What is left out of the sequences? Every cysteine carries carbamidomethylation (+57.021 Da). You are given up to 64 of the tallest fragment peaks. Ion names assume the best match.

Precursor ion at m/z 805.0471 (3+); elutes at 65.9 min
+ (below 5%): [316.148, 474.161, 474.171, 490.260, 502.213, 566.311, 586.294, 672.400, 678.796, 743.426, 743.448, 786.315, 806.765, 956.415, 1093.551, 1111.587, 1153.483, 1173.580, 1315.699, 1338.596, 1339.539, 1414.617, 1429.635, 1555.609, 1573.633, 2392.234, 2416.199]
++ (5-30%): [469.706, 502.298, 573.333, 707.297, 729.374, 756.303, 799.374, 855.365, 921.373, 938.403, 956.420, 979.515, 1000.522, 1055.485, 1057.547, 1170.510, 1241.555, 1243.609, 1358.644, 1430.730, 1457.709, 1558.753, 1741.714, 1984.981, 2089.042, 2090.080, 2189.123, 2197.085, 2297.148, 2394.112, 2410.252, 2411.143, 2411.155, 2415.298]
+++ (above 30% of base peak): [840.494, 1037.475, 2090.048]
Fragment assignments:
ion	m/z
y4	502.298
y5	573.333
y6	672.400
y7	743.448
y8	840.494
y9	1000.522
y10	1057.547
y12	1243.609
y13	1358.644
y14	1457.709
y15	1558.753
b4	474.161
b7	756.303
b8	855.365
b9	956.415
b10	1055.485
b11	1170.510
b12	1241.555
b15	1573.633
b17	1741.714
b9-18	938.403
b10-18	1037.475
b11-17	1153.483
b13-17	1339.539
b15-18	1555.609
prec-17^3	799.374
internal TVD	316.148
Likeliest peptide: CPDTPANVTVDAN[Deamidated]GCPAVAEVVR 95%
Theoretical neutral mass: 2412.1050 Da
Precursor mass error: +6.0 ppm
Intensity explained: 51%
Bonds covered: 14 of 22
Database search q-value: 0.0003
Neutral mass: 2412.119 Da

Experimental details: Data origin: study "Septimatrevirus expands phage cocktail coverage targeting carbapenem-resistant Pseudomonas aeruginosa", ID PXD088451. Digest: trypsin. The instrument used was timsTOF HT.